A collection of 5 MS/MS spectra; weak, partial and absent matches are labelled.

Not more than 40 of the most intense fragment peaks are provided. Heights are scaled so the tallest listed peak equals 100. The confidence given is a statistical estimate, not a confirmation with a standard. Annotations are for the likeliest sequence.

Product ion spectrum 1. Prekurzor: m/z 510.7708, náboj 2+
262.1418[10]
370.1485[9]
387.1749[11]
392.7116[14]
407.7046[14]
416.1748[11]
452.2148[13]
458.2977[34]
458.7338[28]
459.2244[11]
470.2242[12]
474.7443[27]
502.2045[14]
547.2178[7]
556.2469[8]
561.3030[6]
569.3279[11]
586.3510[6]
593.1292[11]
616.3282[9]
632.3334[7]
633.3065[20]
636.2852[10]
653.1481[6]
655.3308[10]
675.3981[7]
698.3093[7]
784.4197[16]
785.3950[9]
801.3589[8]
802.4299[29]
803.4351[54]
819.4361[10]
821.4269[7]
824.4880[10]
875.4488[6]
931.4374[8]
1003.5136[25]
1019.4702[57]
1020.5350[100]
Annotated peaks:
y3 +PK[hydroxyisobutyryl]K 458.2977
y4 +Q 586.3510
y6 +ES 802.4299
y4-17 569.3279
y6-18 784.4197
y6-17 785.3950
y6-18^2 392.7116
prec 1020.5350
Assignment: FAESQPK[hydroxyisobutyryl]K, doubtful

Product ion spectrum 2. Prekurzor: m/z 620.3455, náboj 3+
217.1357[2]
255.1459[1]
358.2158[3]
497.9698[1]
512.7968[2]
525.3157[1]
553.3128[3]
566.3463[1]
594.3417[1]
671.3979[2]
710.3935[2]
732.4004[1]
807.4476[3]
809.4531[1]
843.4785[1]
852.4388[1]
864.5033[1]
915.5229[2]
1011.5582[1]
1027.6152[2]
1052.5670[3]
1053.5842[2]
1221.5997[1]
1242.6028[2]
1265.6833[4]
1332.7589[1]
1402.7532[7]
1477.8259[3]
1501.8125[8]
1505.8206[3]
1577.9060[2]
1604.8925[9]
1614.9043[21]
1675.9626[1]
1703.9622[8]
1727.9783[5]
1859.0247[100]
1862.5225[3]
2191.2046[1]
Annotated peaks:
y2 +VH 255.1459
y6 710.3935
y7 +P 807.4476
y11 1265.6833
y12 +H 1402.7532
y13 +V 1501.8125
y14 +L 1614.9043
y15 +I 1727.9783
y15^2 864.5033
b3 +MIL 358.2158
b5 +VH 594.3417
b8 +HLA 915.5229
b9 +H 1052.5670
b13 1505.8206
b14 +V 1604.8925
b15 +V 1703.9622
b15-18^2 843.4785
a2 217.1357
a5 566.3463
a13 1477.8259
a15 1675.9626
prec 1859.0247
int(PWGLV) 553.3128
Assignment: MILVHHLAHPWGLVVH, confident
Species: Mus musculus
Peptide ends: one end was not made by the enzyme

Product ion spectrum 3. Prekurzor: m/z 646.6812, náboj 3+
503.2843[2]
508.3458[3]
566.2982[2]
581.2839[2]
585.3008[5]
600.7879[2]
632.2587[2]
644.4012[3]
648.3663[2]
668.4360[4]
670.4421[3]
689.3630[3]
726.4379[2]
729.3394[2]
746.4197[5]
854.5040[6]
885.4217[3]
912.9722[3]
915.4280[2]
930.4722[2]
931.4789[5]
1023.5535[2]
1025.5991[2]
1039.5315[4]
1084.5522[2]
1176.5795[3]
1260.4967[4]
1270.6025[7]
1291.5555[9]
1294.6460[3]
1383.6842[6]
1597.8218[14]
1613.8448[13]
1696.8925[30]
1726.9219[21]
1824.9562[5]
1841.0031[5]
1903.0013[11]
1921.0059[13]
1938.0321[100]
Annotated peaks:
y5 729.3394
y9 1084.5522
y11 +AD 1270.6025
y12 +I 1383.6842
y13 +K[hydroxyisobutyryl] 1597.8218
y14 +V 1696.8925
y14^3 566.2982
y15 +Q 1824.9562
y15^2 912.9722
b5 668.4360
b7 +AD 854.5040
prec 1938.0321
Assignment: LQVK[hydroxyisobutyryl]IADLGNAC[Carbamidomethyl]WVHK, doubtful

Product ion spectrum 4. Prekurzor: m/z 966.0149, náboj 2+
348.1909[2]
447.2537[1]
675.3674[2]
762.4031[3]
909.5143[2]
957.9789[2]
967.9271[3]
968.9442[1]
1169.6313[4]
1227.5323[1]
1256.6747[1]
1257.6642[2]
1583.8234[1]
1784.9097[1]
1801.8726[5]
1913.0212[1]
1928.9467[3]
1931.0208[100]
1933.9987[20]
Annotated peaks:
y8 909.5143
y10 +PY 1169.6313
y11 +S 1256.6747
y14 +VDL 1583.8234
b2 +FK[Lactyl] 348.1909
b3 +V 447.2537
b5 +DL 675.3674
b6 +S 762.4031
b15 1784.9097
prec 1931.0208
Assignment: FK[Lactyl]VDLSPYPTISHINK, tentative

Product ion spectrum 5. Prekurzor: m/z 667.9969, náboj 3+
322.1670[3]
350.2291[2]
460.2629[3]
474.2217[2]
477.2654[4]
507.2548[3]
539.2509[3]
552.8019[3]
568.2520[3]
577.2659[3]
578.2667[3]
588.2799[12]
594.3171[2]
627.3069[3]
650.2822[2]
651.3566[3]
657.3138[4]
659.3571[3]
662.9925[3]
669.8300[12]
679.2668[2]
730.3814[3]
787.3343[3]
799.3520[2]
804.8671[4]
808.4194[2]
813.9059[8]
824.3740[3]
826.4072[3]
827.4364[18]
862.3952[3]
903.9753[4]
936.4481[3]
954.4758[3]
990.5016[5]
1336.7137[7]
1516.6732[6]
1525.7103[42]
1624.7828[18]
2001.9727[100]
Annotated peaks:
y6 730.3814
y7 +P 827.4364
y8 +Y 990.5016
y10^2 +HW 657.3138
y12 +PD 1525.7103
y13 +V 1624.7828
b3 +YK[hydroxyisobutyryl]V 477.2654
b6 +PDH 826.4072
b8^2 +WY 588.2799
prec 2001.9727
Assignment: YK[hydroxyisobutyryl]VPDHWYPQDLQAR, fairly confident
Species: Mus musculus

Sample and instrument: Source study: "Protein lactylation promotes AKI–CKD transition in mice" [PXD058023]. The sample material stems from Mus musculus. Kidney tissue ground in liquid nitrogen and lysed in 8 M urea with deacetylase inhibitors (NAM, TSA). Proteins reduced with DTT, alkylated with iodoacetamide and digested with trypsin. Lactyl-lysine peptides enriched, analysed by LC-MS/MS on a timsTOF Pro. Protease: trypsin. MS used: timsTOF Pro. The software merged each recognised isotope cluster into one peak at charge 1.